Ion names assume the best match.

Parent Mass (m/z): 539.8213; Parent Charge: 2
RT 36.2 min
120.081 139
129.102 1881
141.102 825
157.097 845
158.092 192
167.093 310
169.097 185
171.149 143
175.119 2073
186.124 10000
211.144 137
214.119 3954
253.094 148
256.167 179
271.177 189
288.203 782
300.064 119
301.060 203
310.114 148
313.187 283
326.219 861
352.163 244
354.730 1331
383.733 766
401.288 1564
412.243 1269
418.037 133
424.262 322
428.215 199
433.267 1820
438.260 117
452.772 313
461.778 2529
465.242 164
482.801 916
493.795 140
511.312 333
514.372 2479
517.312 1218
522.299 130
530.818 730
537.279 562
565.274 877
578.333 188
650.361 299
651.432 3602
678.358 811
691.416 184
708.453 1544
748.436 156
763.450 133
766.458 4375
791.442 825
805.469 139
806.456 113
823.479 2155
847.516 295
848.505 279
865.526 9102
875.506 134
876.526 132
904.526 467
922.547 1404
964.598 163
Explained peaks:
158.092: y1-NH3
175.119: y1
186.124: a2
214.119: b2
253.094: internal DH
271.177: y2-NH3
288.203: y2
313.187: b3
326.219: y5²⁺
352.163: internal VDH
383.733: y6²⁺
401.288: y3
424.262: y7-H2O²⁺
428.215: b4
433.267: y7²⁺
482.801: y8²⁺
514.372: y4
530.818: prec-H2O²⁺
537.279: a5
565.274: b5
650.361: a6
651.432: y5
678.358: b6
763.450: a7
766.458: y6
791.442: b7
847.516: y7-H2O
848.505: y7-NH3
865.526: y7
876.526: a8
904.526: b8
964.598: y8
Ranked matches:
  (+57.02)-GVVDHLLLR (80%)
Measured neutral mass: 1077.628 Da

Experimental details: Species sampled: Homo sapiens. Digestion enzyme: trypsin. Acquisition details: instrument LTQ Orbitrap Elite, fragmentation HCD.